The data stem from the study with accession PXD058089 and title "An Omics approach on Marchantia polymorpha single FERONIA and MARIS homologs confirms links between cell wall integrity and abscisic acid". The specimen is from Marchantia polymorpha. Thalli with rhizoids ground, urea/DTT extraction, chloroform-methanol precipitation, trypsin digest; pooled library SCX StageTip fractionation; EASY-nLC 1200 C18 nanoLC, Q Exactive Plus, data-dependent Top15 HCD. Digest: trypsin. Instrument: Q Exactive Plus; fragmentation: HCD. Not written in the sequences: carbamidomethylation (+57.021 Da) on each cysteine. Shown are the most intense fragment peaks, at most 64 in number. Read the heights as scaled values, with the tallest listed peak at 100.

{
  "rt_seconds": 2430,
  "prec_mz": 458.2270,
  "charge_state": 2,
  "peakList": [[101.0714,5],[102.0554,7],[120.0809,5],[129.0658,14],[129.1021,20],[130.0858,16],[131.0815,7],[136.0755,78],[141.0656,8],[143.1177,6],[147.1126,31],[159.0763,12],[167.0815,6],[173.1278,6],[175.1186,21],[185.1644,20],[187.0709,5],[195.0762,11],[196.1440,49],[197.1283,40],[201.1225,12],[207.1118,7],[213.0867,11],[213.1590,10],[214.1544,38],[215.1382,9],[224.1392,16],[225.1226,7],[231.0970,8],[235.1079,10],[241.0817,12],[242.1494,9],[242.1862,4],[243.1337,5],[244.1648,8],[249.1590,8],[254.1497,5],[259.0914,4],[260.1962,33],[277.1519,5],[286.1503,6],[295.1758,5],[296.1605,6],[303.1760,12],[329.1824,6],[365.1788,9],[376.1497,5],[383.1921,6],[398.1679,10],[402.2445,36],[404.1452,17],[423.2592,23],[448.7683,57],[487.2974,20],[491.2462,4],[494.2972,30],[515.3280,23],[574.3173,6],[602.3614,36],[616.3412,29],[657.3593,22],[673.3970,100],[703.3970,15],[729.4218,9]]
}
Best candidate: EEYAYLK (confident, 99%)
Monoisotopic mass: 914.4385 Da; Protein: 2-phytyl-1,4-beta-naphthoquinone methyltransferase, chloroplastic (MENG, A0AAF6BFI2); Taxon: Marchantia polymorpha; Precursor neutral mass: 914.439 Da; Order taken from the database: none
Annotation: y1 (147.1126), y2 (260.1962), y3 (423.2592), y4 (494.2972), y5 (657.3593), y5^2 (329.1824), b2 (259.0914), y1-18 (129.1021), y1-17 (130.0858), y2-18 (242.1862), b2-18 (241.0817), b3-18 (404.1452), a1 (102.0554), a2 (231.0970), int. YAY (398.1679), immonium Y (136.0755)